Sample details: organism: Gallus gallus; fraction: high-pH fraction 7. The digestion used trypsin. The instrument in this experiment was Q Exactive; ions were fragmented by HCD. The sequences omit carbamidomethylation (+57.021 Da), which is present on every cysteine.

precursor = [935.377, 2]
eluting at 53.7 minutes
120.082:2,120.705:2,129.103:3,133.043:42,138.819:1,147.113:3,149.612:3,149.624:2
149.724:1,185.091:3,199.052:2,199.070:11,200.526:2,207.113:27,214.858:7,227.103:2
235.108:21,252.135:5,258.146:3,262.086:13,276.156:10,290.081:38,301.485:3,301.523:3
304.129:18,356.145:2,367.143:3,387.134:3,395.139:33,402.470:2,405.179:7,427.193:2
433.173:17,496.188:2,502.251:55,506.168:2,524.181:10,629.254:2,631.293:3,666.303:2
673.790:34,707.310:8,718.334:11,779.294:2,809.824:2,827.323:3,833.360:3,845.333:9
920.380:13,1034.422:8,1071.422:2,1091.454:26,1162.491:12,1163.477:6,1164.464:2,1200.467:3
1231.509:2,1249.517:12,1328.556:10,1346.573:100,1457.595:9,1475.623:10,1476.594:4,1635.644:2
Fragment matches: {"147.113": "y1 +K", "276.156": "y2 +E", "502.251": "y4 +PE", "631.293": "y5 +E", "718.334": "y6 +S", "833.360": "y7 +D", "920.380": "y8 +S", "1034.422": "y9 +N", "1091.454": "y10 +G", "1162.491": "y11 +A", "1249.517": "y12 +S", "1346.573": "y13 +P", "673.790": "y13++", "1475.623": "y14 +E", "1635.644": "y15 +C", "235.108": "b2 +SF", "395.139": "b3 +C", "524.181": "b4 +E", "779.294": "b7 +PSA", "129.103": "y1-H2O", "258.146": "y2-H2O", "1231.509": "y12-H2O", "1328.556": "y13-H2O", "1457.595": "y14-H2O", "809.824": "y15-NH3++", "506.168": "b4-H2O", "207.113": "a2", "367.143": "a3", "496.188": "a4", "185.091": "int(PS)", "227.103": "int(EP)", "262.086": "int(CE-CO)", "290.081": "int(CE)", "356.145": "int(EPE)", "387.134": "int(CEP)", "427.193": "int(PSAGN)", "120.082": "imm F", "133.043": "imm C(cam)"}
Match: SFCEPSAGNSDSEPEEK
Confidence: 0.99
Alternatives: none
Monoisotopic mass: 1868.7371 Da; Explained intensity: 81%; Bond coverage: 14 of 16; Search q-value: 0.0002; Source protein: Ran-binding protein 3 (RANBP3, A0A3Q3AQS5); Residues: 146-162; Observed mass: 1868.739 Da; Cleavage: one end was not made by the enzyme; Residues the ladder does not order: S1-F2, P14-E15